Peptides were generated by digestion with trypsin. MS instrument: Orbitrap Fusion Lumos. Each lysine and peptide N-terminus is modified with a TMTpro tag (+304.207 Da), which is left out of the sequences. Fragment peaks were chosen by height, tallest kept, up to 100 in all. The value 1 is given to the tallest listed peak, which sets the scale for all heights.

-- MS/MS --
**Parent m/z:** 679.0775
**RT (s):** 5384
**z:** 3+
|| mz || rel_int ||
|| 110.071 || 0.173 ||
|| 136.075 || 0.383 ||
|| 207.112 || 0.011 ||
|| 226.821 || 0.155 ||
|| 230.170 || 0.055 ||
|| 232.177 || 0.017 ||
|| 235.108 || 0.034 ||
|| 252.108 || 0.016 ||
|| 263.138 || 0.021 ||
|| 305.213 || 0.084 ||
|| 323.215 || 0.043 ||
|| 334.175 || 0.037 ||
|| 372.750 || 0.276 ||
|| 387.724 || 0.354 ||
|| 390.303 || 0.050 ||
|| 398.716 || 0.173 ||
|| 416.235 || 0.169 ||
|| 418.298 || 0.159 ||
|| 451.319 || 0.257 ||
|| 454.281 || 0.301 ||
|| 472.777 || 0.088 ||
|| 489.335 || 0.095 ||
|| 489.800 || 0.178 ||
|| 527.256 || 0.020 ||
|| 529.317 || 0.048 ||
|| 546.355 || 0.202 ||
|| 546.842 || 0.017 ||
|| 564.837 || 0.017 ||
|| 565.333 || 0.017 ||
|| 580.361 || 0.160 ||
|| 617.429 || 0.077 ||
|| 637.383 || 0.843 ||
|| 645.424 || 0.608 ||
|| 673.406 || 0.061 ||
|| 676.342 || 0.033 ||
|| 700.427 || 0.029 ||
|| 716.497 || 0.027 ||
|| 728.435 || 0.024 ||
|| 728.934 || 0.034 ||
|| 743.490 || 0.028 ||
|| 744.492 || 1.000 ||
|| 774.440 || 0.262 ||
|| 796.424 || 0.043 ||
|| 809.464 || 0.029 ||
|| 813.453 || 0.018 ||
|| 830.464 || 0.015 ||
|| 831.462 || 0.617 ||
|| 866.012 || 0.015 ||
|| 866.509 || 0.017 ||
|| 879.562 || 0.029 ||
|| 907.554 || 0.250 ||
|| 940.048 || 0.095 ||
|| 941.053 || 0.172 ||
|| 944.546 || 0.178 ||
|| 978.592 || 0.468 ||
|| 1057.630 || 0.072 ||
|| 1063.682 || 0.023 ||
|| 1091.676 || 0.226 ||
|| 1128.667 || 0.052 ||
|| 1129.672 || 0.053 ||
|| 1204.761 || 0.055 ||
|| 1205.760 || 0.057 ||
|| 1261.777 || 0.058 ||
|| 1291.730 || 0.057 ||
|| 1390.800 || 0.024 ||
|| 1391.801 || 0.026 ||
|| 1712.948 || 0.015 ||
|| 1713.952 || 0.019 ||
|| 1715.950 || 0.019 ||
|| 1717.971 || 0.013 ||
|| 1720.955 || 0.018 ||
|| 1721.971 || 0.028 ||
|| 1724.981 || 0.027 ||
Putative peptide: LAGVVYALIGHGEK (0.85); or LAGVVYALLGHGEK (0.10)
Mass alone cannot separate the I and L versions.
PTMs: only the fixed ones
Formula: C82[13C]14H157N19[15N]4O24
Error: -0.8 ppm
Intensity explained: 81%
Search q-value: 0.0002
Labelled peaks, taking the likeliest candidate:
imm H	110.071
imm Y	136.075
int YA-CO	207.112
int YA	235.108
int GHG	252.108
int VY	263.138
intact tag	305.213
int VYA	334.175
y4++	387.724
a1	390.303
y5++	416.235
b1	418.298
y1	451.319
y6++	472.777
b2	489.335
y7++	529.317
b3	546.355
y8++	564.837
y8++ isotope	565.333
y2	580.361
a4	617.429
y3	637.383
b4	645.424
precursor-NH3+++	673.406
a5	716.497
b12++	728.435
b12++ isotope	728.934
b5	744.492
y4	774.440
y13++	809.464
y5-H2O	813.453
y5	831.462
a6	879.562
b6	907.554
y6	944.546
b7	978.592
y7	1057.630
a8	1063.682
b8	1091.676
y8	1128.667
y8 isotope	1129.672
b9	1204.761
b9 isotope	1205.760
b10	1261.777
y9	1291.730
y10	1390.800
y10 isotope	1391.801